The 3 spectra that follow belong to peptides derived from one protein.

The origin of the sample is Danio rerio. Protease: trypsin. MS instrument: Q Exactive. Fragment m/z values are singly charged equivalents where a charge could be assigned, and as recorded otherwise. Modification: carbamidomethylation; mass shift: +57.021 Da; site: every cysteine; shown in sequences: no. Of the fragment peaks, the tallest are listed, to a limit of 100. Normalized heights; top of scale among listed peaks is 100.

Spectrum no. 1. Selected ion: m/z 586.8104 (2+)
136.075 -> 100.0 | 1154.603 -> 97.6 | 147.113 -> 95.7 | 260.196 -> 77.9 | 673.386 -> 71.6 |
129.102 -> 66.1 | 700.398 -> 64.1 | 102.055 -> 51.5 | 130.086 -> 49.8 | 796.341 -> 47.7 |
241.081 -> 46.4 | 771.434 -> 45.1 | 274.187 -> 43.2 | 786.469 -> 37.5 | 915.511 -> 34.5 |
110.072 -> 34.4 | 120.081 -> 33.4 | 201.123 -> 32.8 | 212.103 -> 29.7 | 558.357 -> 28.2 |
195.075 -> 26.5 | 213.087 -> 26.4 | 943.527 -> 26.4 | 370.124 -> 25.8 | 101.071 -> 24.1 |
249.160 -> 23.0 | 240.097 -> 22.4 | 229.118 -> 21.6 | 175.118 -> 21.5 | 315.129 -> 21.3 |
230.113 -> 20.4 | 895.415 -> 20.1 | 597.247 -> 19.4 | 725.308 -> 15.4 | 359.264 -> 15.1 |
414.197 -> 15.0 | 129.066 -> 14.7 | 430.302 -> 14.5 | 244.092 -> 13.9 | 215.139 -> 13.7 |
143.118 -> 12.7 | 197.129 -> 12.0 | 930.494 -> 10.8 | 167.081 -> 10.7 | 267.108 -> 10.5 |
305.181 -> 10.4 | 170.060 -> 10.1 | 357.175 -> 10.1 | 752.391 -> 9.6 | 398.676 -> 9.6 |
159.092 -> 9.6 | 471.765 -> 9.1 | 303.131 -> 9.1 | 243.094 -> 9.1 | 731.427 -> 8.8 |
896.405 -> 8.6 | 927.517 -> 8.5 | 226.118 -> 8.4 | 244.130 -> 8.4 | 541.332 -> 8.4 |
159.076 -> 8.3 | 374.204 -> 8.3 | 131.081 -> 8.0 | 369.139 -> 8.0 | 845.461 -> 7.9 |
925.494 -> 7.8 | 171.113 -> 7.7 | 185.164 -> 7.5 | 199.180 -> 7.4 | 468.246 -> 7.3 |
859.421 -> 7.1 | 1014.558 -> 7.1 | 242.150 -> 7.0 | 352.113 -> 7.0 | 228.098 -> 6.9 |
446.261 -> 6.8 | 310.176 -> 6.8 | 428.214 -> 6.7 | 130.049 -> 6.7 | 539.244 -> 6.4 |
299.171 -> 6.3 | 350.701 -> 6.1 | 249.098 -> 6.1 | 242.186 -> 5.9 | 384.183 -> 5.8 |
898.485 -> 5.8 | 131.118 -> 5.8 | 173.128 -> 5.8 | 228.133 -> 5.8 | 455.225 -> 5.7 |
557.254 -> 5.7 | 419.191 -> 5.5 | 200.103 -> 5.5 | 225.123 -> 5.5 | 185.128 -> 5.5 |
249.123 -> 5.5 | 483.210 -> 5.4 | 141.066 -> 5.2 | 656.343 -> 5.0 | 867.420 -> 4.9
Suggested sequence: QEELDQAVIK 99%
Peak labels: 147.113 [y_1 +K], 260.196 [y_2 +I], 359.264 [y_3 +V], 430.302 [y_4 +A], 558.357 [y_5 +Q], 673.386 [y_6 +D], 786.469 [y_7 +L], 915.511 [y_8 +E], 129.102 [y_1-H2O], 130.086 [y_1-NH3], 242.186 [y_2-H2O], 541.332 [y_5-NH3], 898.485 [y_8-NH3], 240.097 [b_2-H2O], 241.081 [b_2-NH3], 369.139 [b_3-H2O], 370.124 [b_3-NH3], 483.210 [b_4-NH3], 597.247 [b_5-H2O], 725.308 [b_6-H2O], 796.341 [b_7-H2O], 895.415 [b_8-H2O], 896.405 [b_8-NH3], 101.071 [a_1], 230.113 [a_2], 299.171 [internal QAV], 315.129 [internal DQA], 357.175 [internal LDQ], 414.197 [internal DQAV], 428.214 [internal LDQA], 102.055 [E immonium]

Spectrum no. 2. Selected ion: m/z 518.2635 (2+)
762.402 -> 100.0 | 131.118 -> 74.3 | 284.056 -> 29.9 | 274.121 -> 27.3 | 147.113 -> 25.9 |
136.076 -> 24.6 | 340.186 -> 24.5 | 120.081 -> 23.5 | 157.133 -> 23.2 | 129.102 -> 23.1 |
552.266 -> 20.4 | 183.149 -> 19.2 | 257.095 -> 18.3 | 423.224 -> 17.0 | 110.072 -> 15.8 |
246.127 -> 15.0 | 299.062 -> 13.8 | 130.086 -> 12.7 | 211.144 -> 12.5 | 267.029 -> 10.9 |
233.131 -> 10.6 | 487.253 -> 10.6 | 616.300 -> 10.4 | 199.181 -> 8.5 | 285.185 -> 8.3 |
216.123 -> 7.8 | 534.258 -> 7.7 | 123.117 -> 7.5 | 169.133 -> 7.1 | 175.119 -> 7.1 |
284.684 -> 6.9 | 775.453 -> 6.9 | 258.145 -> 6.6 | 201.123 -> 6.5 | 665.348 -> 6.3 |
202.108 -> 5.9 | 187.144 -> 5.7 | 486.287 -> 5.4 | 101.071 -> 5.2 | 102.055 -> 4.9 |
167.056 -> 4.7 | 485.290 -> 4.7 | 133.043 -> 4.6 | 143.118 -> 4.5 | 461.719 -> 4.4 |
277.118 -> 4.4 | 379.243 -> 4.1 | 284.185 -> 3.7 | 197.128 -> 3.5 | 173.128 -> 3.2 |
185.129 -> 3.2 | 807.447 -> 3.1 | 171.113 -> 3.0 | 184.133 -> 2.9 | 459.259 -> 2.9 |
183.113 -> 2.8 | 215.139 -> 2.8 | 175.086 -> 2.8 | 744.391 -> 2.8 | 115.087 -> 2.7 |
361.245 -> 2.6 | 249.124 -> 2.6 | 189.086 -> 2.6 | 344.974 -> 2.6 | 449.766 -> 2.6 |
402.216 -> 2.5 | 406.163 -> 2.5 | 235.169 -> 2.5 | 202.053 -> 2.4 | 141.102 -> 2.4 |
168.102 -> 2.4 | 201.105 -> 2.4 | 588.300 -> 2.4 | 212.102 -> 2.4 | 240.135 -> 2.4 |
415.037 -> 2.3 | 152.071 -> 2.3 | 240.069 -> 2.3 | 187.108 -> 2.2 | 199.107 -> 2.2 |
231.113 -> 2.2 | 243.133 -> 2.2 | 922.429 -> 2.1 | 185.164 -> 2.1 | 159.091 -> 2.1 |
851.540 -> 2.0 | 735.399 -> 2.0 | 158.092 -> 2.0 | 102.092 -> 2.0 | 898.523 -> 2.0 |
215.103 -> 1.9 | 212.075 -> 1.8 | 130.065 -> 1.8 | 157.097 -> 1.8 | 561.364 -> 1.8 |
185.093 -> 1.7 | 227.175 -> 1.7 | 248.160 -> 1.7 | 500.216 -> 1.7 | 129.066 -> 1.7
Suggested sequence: LCPIEFEK 99%
Peak labels: 147.113 [y_1 +K], 423.224 [y_3 +FE], 552.266 [y_4 +E], 665.348 [y_5 +I], 762.402 [y_6 +P], 922.429 [y_7 +C], 461.719 [y_7++], 274.121 [b_2 +LC], 129.102 [y_1-H2O], 130.086 [y_1-NH3], 258.145 [y_2-H2O], 534.258 [y_4-H2O], 744.391 [y_6-H2O], 246.127 [a_2], 340.186 [internal PIE], 406.163 [internal EFE], 487.253 [internal PIEF], 500.216 [internal CPIE], 616.300 [internal PIEFE], 102.055 [E immonium], 120.081 [F immonium], 133.043 [C(cam) immonium]

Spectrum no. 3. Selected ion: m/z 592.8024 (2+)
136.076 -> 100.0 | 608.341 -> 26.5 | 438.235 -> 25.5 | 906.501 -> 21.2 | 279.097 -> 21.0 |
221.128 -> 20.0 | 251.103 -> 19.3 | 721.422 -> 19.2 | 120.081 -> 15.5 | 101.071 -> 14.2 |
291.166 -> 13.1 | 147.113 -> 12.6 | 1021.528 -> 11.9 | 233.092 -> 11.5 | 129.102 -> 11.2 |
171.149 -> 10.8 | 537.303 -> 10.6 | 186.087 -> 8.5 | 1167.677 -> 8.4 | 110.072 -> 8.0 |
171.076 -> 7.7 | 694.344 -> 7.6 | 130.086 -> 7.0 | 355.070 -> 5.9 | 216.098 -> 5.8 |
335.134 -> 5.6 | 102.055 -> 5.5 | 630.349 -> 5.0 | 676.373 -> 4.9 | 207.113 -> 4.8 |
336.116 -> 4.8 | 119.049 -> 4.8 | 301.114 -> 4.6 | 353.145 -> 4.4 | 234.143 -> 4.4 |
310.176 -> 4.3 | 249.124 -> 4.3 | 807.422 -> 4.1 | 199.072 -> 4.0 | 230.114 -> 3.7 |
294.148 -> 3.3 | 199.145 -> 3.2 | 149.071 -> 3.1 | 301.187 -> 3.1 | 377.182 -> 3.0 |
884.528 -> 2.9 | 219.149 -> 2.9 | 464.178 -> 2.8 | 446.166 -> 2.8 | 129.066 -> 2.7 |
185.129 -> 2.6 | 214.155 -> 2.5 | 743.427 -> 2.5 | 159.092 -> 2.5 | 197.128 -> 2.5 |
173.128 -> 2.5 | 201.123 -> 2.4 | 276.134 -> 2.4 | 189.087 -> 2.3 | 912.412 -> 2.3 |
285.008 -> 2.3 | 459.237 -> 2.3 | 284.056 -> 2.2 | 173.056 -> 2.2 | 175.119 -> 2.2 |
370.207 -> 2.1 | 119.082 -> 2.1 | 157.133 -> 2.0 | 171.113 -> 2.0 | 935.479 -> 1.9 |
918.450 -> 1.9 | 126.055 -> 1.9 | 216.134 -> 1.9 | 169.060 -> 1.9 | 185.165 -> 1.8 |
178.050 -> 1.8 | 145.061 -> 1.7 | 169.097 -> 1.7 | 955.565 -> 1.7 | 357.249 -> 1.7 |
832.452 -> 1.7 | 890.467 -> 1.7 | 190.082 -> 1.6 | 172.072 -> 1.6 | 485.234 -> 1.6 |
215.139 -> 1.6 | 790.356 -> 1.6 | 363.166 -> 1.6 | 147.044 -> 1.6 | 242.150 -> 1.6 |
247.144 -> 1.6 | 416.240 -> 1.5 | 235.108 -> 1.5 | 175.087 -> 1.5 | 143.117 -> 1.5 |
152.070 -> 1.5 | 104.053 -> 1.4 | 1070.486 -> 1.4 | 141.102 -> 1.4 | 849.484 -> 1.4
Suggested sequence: YDGQIAVFGSK 99%
Peak labels: 147.113 [y_1 +K], 234.143 [y_2 +S], 291.166 [y_3 +G], 438.235 [y_4 +F], 537.303 [y_5 +V], 608.341 [y_6 +A], 721.422 [y_7 +I], 849.484 [y_8 +Q], 906.501 [y_9 +G], 1021.528 [y_10 +D], 279.097 [b_2 +YD], 336.116 [b_3 +G], 464.178 [b_4 +Q], 129.102 [y_1-H2O], 130.086 [y_1-NH3], 216.134 [y_2-H2O], 832.452 [y_8-NH3], 416.240 [y_8-H2O++], 446.166 [b_4-H2O], 251.103 [a_2], 143.117 [internal AV-CO], 145.061 [internal GS], 157.133 [internal IA-CO], 171.113 [internal AV], 173.056 [internal DG], 185.129 [internal IA], 186.087 [internal GQ], 214.155 [internal QI-CO], 219.149 [internal VF-CO], 242.150 [internal QI], 247.144 [internal VF], 301.114 [internal DGQ], 370.207 [internal GQIA], 101.071 [Q immonium], 120.081 [F immonium], 136.076 [Y immonium]

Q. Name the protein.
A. E1 ubiquitin-activating enzyme (uba1, A0A8M2B975).

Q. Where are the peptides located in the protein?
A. QEELDQAVIK (375-384), YDGQIAVFGSK (452-462), LCPIEFEK (844-851).

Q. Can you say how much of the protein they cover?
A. Covered residues: 29/1058 (3%).